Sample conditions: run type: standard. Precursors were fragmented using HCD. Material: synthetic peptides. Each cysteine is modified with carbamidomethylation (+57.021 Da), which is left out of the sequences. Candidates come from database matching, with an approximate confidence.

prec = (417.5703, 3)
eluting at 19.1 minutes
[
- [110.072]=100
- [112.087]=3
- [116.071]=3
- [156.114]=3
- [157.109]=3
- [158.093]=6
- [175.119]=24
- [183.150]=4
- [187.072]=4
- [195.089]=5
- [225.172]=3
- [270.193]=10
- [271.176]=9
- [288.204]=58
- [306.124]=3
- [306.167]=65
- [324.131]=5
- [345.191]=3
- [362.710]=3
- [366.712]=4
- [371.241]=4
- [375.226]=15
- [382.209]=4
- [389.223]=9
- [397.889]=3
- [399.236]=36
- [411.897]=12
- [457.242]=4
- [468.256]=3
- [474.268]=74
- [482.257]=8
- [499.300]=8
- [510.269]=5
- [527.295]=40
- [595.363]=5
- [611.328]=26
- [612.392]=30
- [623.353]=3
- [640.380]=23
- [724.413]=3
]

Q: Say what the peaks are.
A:
y(1)+ 175.119
y(2)+ 288.204
y(4)+ 474.268
y(5)+ 611.328
y(5)++ 306.167
y(6)+ 724.413
y(6)++ 362.710
b(2)+ 270.193
b(3)+ 399.236
b(4)+ 527.295
b(5)+ 640.380
b(6)++ 389.223
b(8)++ 482.257
y(1)-H2O+ 157.109
y(1)-NH3+ 158.093
y(2)-NH3+ 271.176
y(4)-NH3+ 457.242
b(3)-NH3+ 382.209
b(4)-NH3+ 510.269
b(5)-NH3+ 623.353
a(3)+ 371.241
a(4)+ 499.300
precursor-NH3+++ 411.897
internal GE 187.072
internal HG 195.089
internal HGE 324.131
imm. H 110.072
imm. R-NH3 112.087

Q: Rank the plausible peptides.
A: RLEQLHGELR
Confidence: 99%

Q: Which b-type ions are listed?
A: b2, b3, b4, b5, b6 and b8.

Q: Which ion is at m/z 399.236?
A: The signal at m/z 399.236 is annotated b(3)+: the first 3 residues (RLE), charge 1+.